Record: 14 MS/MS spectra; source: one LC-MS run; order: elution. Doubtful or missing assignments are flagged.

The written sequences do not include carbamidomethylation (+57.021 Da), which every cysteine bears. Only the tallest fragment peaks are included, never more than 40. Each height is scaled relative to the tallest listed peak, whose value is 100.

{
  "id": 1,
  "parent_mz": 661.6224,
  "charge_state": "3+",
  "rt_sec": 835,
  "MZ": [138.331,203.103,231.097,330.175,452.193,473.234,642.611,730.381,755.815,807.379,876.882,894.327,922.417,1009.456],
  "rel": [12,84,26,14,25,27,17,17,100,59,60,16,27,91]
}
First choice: TEK(gg)SGGNDASDSSDNKEK 90%
PTMs: a diglycine remnant of ubiquitin on K3 | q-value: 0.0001 | Organism: Mus musculus
Fragment assignments: y7 at 807.38, y8 at 922.42, y15++ at 755.82, y16++ at 876.88, b2 at 231.10, b3 at 473.23, b8++ at 452.19, a2 at 203.10, int K(gg)S at 330.18

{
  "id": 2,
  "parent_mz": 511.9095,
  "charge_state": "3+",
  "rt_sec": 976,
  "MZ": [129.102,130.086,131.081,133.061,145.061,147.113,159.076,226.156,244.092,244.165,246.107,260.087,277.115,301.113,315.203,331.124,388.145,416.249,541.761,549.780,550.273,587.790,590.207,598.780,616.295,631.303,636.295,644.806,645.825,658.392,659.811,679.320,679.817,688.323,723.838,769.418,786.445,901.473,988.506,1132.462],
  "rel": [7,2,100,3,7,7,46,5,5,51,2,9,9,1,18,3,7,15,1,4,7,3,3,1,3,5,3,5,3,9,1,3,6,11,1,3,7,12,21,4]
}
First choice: SASGDQSDQK(gg)TAPK 99%
PTMs: a diglycine remnant of ubiquitin on K10 | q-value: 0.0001 | Organism: Mus musculus
Fragment assignments: y1 at 147.11, y2 at 244.17, y3 at 315.20, y4 at 416.25, y5 at 658.39, y6 at 786.45, y7 at 901.47, y8 at 988.51, y10++ at 616.30, y11++ at 644.81, y12++ at 688.32, y13++ at 723.84, b2 at 159.08, b3 at 246.11, y1-H2O at 129.10, y1-NH3 at 130.09, y2-H2O at 226.16, y6-NH3 at 769.42, y9-H2O++ at 549.78, y9-NH3++ at 550.27, y11-NH3++ at 636.30, y12-H2O++ at 679.32, y12-NH3++ at 679.82, a2 at 131.08, int SG at 145.06, int DQ at 244.09, int SGD at 260.09, int GDQ at 301.11, int DQS at 331.12, int SGDQ at 388.15

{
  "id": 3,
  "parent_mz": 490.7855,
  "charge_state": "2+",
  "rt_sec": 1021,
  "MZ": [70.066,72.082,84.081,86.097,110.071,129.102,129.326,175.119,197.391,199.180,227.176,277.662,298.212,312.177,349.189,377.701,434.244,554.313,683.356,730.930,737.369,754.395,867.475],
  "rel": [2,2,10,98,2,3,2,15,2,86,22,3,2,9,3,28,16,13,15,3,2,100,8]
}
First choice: LIAEK(gg)HR 99%
PTMs: a diglycine remnant of ubiquitin on K5 | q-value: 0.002 | Organism: Mus musculus
Fragment assignments: y1 at 175.12, y2 at 312.18, y3 at 554.31, y4 at 683.36, y5 at 754.40, y5++ at 377.70, y6 at 867.48, y6++ at 434.24, b2 at 227.18, b3 at 298.21, y5-NH3 at 737.37, a2 at 199.18, imm(L/I) at 86.10, imm(H) at 110.07

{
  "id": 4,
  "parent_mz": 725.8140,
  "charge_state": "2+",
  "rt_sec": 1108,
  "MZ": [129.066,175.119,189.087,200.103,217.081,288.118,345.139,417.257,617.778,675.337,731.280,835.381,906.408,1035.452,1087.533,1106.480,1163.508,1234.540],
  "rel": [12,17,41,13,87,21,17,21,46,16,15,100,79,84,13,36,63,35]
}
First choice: SEAGAEACEEK(gg)R 99%
PTMs: a diglycine remnant of ubiquitin on K11 | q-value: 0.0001 | Organism: Mus musculus
Fragment assignments: y1 at 175.12, y2 at 417.26, y4 at 675.34, y5 at 835.38, y6 at 906.41, y7 at 1035.45, y8 at 1106.48, y9 at 1163.51, y10 at 1234.54, y10++ at 617.78, b2 at 217.08, b3 at 288.12, b4 at 345.14, a2 at 189.09, int AG at 129.07, int AGA at 200.10

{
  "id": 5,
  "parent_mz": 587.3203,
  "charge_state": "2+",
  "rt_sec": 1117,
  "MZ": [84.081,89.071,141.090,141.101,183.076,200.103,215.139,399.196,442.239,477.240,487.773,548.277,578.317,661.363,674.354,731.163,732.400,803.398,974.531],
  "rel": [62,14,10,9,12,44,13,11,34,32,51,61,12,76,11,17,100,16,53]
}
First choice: AQK(gg)ALASTGGR 99%
PTMs: a diglycine remnant of ubiquitin on K3 | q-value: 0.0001 | Organism: Mus musculus
Fragment assignments: y5 at 477.24, y6 at 548.28, y7 at 661.36, y8 at 732.40, y9 at 974.53, y9++ at 487.77, b2 at 200.10, b3 at 442.24, b2-NH3 at 183.08, prec-H2O++ at 578.32

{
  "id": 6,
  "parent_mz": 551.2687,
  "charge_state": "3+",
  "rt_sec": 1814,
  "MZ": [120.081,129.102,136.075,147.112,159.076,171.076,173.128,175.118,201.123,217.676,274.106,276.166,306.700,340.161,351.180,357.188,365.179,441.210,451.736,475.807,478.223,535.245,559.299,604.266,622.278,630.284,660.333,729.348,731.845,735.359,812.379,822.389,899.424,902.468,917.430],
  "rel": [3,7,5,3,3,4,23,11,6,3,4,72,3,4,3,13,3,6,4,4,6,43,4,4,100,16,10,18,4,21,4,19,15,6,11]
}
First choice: NK(gg)SADVTSLSGSDTR 99%
PTMs: a diglycine remnant of ubiquitin on K2 | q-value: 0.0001 | Organism: Mus musculus
Fragment assignments: y1 at 175.12, y2 at 276.17, y4 at 478.22, y5 at 535.25, y6 at 622.28, y7 at 735.36, y8 at 822.39, b2 at 357.19, b5 at 630.28, b6 at 729.35, b6++ at 365.18, b8 at 917.43, y6-H2O at 604.27, b2-NH3 at 340.16, b7-H2O at 812.38, b8-H2O at 899.42, int SA at 159.08, int VT-CO at 173.13, int VT at 201.12

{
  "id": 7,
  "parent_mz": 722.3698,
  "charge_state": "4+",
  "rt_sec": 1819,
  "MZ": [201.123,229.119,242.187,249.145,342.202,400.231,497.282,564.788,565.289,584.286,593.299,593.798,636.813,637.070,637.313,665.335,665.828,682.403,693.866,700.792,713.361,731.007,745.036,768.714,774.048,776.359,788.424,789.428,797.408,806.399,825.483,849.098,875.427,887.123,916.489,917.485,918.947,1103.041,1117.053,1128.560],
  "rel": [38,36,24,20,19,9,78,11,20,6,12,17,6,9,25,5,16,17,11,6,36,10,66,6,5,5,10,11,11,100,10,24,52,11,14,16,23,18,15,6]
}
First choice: DILKPSPGK(gg)SPGTRPEDEADGKPPQR 75%; else DILK(gg)PSPGKSPGTRPEDEADGKPPQR 10%
These differ only in where the modification sits.
Organism: Mus musculus
Fragment assignments, taking the likeliest candidate: y3 at 400.23, y4 at 497.28, y4++ at 249.15, y6 at 682.40, y16++ at 875.43, y17++ at 918.95, y20++ at 1117.05, y20+++ at 745.04, y21+++ at 774.05, y22+++ at 806.40, y23+++ at 849.10, b2 at 229.12, b3 at 342.20, b20++ at 1103.04, b22+++ at 797.41, a2 at 201.12, int LK at 242.19

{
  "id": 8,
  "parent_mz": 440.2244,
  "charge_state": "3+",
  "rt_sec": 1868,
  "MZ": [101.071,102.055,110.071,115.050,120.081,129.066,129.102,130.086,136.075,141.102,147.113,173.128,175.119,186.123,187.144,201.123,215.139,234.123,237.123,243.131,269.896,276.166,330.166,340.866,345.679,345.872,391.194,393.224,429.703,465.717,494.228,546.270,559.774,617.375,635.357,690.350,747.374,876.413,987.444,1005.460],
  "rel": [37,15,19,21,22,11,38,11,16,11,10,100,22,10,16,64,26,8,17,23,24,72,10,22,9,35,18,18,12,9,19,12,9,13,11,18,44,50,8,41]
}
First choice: LSLEEGGK(gg)DTR 99%
PTMs: a diglycine remnant of ubiquitin on K8 | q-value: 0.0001 | Organism: Mus musculus
Fragment assignments: y1 at 175.12, y2 at 276.17, y3 at 391.19, y5 at 690.35, y5++ at 345.68, y6 at 747.37, y7 at 876.41, y8 at 1005.46, y9++ at 559.77, b2 at 201.12, y7-H2O++ at 429.70, y8-H2O at 987.44, y8-H2O++ at 494.23, a2 at 173.13, int GG at 115.05, int LE-CO at 215.14, int LE at 243.13, int SLE at 330.17, imm(E) at 102.06

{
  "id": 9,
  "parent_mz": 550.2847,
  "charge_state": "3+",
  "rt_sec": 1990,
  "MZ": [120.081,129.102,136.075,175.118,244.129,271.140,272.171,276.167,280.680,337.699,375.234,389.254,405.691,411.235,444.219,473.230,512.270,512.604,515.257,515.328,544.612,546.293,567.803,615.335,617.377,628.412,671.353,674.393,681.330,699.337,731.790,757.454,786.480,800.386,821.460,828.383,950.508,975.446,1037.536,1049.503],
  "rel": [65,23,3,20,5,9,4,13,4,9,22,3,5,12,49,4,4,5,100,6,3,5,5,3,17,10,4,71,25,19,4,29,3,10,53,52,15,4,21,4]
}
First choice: RATDAPSEFGK(gg)VTR 99%
PTMs: a diglycine remnant of ubiquitin on K11 | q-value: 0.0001 | Organism: Mus musculus
Fragment assignments: y1 at 175.12, y2 at 276.17, y3 at 375.23, y4 at 617.38, y5 at 674.39, y5++ at 337.70, y6 at 821.46, y6++ at 411.24, y7 at 950.51, y8 at 1037.54, y9++ at 567.80, b4 at 444.22, b5 at 515.26, b7 at 699.34, b8 at 828.38, b9 at 975.45, b7-H2O at 681.33, b8-H2O++ at 405.69, a8 at 800.39, prec-NH3+++ at 544.61, imm(F) at 120.08

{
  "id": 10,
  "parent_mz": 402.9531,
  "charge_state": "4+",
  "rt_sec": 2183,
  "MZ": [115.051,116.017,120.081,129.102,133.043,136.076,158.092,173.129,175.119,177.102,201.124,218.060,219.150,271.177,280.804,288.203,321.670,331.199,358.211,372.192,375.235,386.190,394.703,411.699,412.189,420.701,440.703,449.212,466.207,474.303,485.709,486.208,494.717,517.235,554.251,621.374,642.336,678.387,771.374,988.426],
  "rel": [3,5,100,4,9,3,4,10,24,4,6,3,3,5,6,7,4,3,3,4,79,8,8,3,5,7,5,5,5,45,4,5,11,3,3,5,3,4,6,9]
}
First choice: K(gg)RENECGFVSLR 99%
PTMs: a diglycine remnant of ubiquitin on K1 | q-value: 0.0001 | Organism: Mus musculus
Fragment assignments: y1 at 175.12, y2 at 288.20, y3 at 375.24, y4 at 474.30, y5 at 621.37, y6 at 678.39, b4 at 642.34, b4++ at 321.67, b5 at 771.37, b5++ at 386.19, b6++ at 466.21, b7 at 988.43, b7++ at 494.72, b9+++ at 412.19, y1-NH3 at 158.09, y2-NH3 at 271.18, y3-NH3 at 358.21, b7-H2O++ at 485.71, b7-NH3++ at 486.21, int SL-CO at 173.13, int SL at 201.12, int CG at 218.06, imm(F) at 120.08, imm(C(cam)) at 133.04

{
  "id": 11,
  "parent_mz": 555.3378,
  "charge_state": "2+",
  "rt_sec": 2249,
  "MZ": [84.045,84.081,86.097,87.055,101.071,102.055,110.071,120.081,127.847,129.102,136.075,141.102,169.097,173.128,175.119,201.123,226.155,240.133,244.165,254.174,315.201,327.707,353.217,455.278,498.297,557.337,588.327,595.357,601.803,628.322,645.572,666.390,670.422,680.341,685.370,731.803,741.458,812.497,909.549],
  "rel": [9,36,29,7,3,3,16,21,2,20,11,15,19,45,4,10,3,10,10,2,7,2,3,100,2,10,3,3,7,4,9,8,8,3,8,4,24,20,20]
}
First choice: SLPAALK(gg)APK 99%
PTMs: a diglycine remnant of ubiquitin on K7 | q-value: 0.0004 | Organism: Mus musculus
Fragment assignments: y2 at 244.17, y3 at 315.20, y4 at 557.34, y5 at 670.42, y6 at 741.46, y7 at 812.50, y8 at 909.55, y8++ at 455.28, b2 at 201.12, y1-H2O at 129.10, y2-H2O at 226.16, a2 at 173.13, int PA-CO at 141.10, int PA at 169.10, int PAA at 240.13, int LPAA at 353.22, int PAALK(gg) at 595.36, int PAALK(gg)A at 666.39, imm(K-NH3) at 84.08, imm(L/I) at 86.10

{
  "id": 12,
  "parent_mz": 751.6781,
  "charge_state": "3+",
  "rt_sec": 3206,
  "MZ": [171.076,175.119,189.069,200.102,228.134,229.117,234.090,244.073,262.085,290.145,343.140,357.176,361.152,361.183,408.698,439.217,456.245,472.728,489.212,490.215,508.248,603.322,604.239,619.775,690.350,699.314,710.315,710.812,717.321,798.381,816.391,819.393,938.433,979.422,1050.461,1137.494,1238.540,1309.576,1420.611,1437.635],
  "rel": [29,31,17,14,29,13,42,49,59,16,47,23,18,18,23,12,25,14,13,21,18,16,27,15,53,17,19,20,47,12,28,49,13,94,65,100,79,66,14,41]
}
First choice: CTVQDLVQATSACESK(gg)ADR 99%
PTMs: a diglycine remnant of ubiquitin on K16 | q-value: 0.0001 | Organism: Mus musculus
Fragment assignments: y1 at 175.12, y2 at 290.15, y3 at 361.18, y4 at 603.32, y5 at 690.35, y6 at 819.39, y7 at 979.42, y7++ at 490.22, y8 at 1050.46, y9 at 1137.49, y10 at 1238.54, y10++ at 619.78, y11 at 1309.58, y12 at 1437.64, b2 at 262.09, b3 at 361.15, b4 at 489.21, b5 at 604.24, b6 at 717.32, b7 at 816.39, y12-NH3 at 1420.61, y12-H2O++ at 710.32, y12-NH3++ at 710.81, b2-H2O at 244.07, b3-H2O at 343.14, b6-H2O at 699.31, b7-H2O at 798.38, a2 at 234.09, int QA at 200.10, int VQ at 228.13, int DL at 229.12, int QDL at 357.18, int VQDL at 456.25

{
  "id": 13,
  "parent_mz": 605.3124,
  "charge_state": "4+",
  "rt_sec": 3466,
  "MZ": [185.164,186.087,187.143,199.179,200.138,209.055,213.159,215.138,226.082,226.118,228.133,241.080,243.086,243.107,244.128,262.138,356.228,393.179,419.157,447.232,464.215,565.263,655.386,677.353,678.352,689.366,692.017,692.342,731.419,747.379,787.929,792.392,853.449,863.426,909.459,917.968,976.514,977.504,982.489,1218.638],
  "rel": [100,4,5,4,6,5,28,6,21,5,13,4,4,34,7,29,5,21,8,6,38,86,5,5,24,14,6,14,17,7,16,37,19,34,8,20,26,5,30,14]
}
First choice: VLNQEEMDKIK(gg)LANITAMDK 65%; else VLNQEEMDK(gg)IKLANITAMDK 30%
These differ only in where the modification sits.
Organism: Mus musculus
Fragment assignments, taking the likeliest candidate: y2 at 262.14, y3 at 393.18, y4 at 464.22, y5 at 565.26, y6 at 678.35, y7 at 792.39, y8 at 863.43, y9 at 976.51, y10 at 1218.64, y13++ at 787.93, y14++ at 853.45, y15++ at 917.97, y16++ at 982.49, b2 at 213.16, y2-H2O at 244.13, y15-NH3++ at 909.46, a2 at 185.16, int AN at 186.09, int IT-CO at 187.14, int LN-CO at 200.14, int IT at 215.14, int LN at 228.13, int NQ at 243.11, int IK(gg) at 356.23, int TAMD at 419.16

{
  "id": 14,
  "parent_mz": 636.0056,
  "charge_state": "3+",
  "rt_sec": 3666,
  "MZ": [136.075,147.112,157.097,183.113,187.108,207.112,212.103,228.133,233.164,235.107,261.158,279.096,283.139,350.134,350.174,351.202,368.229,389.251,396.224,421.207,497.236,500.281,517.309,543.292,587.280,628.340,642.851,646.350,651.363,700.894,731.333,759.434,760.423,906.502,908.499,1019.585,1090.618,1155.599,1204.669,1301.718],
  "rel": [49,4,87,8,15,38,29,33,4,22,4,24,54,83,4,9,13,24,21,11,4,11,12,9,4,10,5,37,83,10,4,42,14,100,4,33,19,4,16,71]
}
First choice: GVAYDVPNAIFLEQK(gg)K 98%
PTMs: a diglycine remnant of ubiquitin on K15 | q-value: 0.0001 | Organism: Mus musculus
Fragment assignments: y1 at 147.11, y2 at 389.25, y3 at 517.31, y4 at 646.35, y5 at 759.43, y6 at 906.50, y7 at 1019.59, y8 at 1090.62, y9 at 1204.67, y10 at 1301.72, y10++ at 651.36, y11++ at 700.89, b2 at 157.10, b3 at 228.13, y3-NH3 at 500.28, y4-H2O at 628.34, y10-NH3++ at 642.85, b6-H2O at 587.28, int AY-CO at 207.11, int PN at 212.10, int IF-CO at 233.16, int AY at 235.11, int IF at 261.16, int YD at 279.10, int PNA at 283.14, int AYD at 350.13, int PNAI at 396.22, int PNAIF at 543.29, imm(Y) at 136.08

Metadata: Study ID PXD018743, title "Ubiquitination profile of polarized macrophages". In terms of species, the sample is from Mus musculus. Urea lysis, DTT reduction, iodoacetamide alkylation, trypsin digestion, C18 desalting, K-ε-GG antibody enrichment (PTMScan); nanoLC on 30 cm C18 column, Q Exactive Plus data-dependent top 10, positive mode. The sample: material: macrophages; treatment: lipopolysaccharide; extract: K-ε-GG ubiquitin remnant peptide enrichment. Protease used: trypsin. Spectra were acquired by HCD fragmentation.